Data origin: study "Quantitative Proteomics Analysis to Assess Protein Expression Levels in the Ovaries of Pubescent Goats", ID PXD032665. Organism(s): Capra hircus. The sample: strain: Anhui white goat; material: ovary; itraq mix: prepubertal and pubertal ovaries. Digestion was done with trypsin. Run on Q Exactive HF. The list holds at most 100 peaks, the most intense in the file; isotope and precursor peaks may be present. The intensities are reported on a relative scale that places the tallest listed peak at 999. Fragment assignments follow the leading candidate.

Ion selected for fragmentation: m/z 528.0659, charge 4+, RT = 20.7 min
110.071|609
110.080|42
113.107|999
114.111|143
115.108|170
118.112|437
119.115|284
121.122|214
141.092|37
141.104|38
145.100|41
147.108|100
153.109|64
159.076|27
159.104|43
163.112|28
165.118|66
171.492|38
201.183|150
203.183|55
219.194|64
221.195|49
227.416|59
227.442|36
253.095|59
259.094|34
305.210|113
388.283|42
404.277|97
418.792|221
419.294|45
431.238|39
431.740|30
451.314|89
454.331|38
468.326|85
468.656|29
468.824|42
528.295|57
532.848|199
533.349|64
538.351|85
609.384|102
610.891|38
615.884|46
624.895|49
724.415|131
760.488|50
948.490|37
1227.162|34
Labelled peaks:
m/z 451.314: y1 +K(+304.21)
m/z 538.351: y2 +S
m/z 609.384: y3 +A
m/z 724.415: y4 +D
m/z 431.238: y5 2+ +H
m/z 948.490: y6 +S
m/z 404.277: b1 +(+304.21)-V
m/z 418.792: b2 2+ +K(+304.21)
m/z 468.326: b3 2+ +V
m/z 532.848: b4 2+ +E
m/z 624.895: b6 2+ +PS
m/z 615.884: b6-H2O 2+
m/z 159.076: int. AS
m/z 110.071: imm(H)
m/z 305.210: cleaved tag
m/z 113.107: tag reporter
m/z 114.111: tag reporter
m/z 115.108: tag reporter
m/z 118.112: tag reporter
m/z 119.115: tag reporter
m/z 121.122: tag reporter
m/z 419.294: b2 2+ iso1
m/z 431.740: y5 2+ iso1
m/z 468.824: b3 2+ iso1
m/z 533.349: b4 2+ iso1
Best hit: (+304.21)-VK(+304.21)VEPSHDASK(+304.21) [very strong]
Theoretical neutral mass: 2108.2358 Da | Precursor error: -0.6 ppm | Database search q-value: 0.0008 | Order not fixed by the main ion series: none